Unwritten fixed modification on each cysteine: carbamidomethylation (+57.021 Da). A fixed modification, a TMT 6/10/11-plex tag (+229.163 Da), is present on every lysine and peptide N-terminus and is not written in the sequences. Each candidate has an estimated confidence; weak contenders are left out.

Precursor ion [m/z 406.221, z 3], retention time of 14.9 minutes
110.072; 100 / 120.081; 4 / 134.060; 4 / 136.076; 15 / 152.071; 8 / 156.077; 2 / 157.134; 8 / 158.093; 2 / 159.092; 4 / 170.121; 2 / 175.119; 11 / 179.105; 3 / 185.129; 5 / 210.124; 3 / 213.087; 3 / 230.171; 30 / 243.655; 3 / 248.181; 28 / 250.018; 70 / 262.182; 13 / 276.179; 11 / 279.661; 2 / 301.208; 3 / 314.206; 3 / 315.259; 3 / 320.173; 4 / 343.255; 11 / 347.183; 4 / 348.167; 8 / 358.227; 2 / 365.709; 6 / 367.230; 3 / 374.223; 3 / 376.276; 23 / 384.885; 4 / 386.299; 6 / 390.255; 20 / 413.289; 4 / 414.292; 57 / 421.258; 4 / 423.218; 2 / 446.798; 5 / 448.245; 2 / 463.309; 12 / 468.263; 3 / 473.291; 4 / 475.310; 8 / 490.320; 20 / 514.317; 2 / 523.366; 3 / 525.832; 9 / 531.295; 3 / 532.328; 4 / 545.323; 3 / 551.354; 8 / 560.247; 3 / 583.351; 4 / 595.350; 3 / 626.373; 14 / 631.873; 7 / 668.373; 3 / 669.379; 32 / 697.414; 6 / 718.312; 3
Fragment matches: 110.072 (H immonium) | 120.081 (F immonium) | 158.093 (y1-NH3) | 175.119 (y1) | 230.171 (whole tag) | 279.661 (y4 2+) | 301.208 (b1) | 421.258 (y3) | 448.245 (b2)
First choice: AM[+15.9949]PGGHVFR [98%]
Modified residues: oxidation on M2
Theoretical neutral mass: 1215.6386 Da
Matched intensity: 24%
From protein: Hdc homolog, cell cycle regulator (Heca, F1M590)
Protein's organism: Rattus norvegicus
Order not shown by the fragments: P3-G5, V7-F8

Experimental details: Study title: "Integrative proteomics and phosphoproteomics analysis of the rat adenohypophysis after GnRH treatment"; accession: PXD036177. Source species: Rattus norvegicus. Experimental condition: material: adenohypophysis; multiplexed conditions: negative control and GnRH (gonadorelin) treated. The peptides result from digestion with trypsin. Instrument used: Q Exactive HF. Fragmentation used: HCD.